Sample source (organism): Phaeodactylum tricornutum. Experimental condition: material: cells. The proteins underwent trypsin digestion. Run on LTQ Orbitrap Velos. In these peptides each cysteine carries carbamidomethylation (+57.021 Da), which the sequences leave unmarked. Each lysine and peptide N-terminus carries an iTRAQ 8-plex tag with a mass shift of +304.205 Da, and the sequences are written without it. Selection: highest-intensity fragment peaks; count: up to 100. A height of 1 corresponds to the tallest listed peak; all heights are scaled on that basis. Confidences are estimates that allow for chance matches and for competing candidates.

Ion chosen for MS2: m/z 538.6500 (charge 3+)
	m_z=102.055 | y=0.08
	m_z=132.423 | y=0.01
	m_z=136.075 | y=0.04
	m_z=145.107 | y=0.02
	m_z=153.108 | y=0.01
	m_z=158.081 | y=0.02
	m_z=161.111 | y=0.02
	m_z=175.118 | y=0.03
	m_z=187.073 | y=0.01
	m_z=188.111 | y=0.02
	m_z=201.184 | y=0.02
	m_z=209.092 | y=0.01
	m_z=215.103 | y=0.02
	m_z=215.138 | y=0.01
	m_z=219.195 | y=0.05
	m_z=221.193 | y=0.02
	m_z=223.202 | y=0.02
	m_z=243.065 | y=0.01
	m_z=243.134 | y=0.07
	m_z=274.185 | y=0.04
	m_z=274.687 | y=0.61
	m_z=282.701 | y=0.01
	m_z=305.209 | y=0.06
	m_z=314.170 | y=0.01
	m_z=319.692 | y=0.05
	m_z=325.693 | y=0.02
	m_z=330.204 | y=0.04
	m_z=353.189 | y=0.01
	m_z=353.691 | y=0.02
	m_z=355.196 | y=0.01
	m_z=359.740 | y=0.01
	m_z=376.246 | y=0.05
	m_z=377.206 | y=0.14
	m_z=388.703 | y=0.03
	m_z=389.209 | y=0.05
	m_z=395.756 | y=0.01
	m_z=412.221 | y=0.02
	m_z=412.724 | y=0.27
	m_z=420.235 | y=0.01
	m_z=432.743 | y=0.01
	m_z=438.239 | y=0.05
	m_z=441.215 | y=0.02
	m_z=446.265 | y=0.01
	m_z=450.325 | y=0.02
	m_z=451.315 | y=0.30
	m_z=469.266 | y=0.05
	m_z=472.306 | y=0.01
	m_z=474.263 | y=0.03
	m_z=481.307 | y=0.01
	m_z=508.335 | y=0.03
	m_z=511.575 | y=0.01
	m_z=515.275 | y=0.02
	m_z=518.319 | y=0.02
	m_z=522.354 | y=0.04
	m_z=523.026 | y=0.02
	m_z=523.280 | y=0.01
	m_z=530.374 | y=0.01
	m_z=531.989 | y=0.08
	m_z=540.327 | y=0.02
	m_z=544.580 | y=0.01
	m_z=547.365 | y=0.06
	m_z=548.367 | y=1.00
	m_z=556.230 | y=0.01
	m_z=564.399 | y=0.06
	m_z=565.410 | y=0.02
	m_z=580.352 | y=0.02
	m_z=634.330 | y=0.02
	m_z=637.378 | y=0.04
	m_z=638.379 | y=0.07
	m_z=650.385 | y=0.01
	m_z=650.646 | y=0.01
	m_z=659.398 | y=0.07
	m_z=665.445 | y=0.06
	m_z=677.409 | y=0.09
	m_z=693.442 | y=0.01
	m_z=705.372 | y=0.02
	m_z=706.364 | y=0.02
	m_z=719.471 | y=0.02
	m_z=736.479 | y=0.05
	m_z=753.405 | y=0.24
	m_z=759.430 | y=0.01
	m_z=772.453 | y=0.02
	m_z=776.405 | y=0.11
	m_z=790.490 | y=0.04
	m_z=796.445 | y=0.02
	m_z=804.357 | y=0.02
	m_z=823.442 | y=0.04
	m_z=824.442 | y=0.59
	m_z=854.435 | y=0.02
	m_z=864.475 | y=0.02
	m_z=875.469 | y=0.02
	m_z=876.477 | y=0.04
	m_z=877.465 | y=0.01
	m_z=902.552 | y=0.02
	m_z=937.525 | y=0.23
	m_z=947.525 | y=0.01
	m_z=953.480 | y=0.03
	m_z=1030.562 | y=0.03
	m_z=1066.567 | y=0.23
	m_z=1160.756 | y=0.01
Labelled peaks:
451.32,y1
548.37,y2
274.69,y2(2+)
677.41,y3
790.49,y4
376.25,b1
638.38,b3
753.41,b4
824.44,b5
937.53,b6
1066.57,b7
659.40,y3-H2O
330.20,y3-H2O(2+)
796.45,a5
215.10,internal VD
215.14,internal LE-CO
243.13,internal LE
314.17,internal ALE
102.06,immonium E
136.08,immonium Y
305.21,intact tag
Possible peptides:
#1 AYVDALEPK - high
Elemental formula: C60[13C]14H120N16[15N]2O21 | Calculated monoisotopic mass: 1612.9286 Da | Precursor error: -0.3 ppm | Share of listed intensity explained: 62% | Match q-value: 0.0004 | Source protein: Triosephosphate isomerase/glyceraldehyde-3-phosphate dehydrogenase (TPI-GapC3, Q9LE93) | Location: 173-181 | Organism: Phaeodactylum tricornutum | Observed mass: 1612.928 Da | Residues the ladder does not order: Y2-V3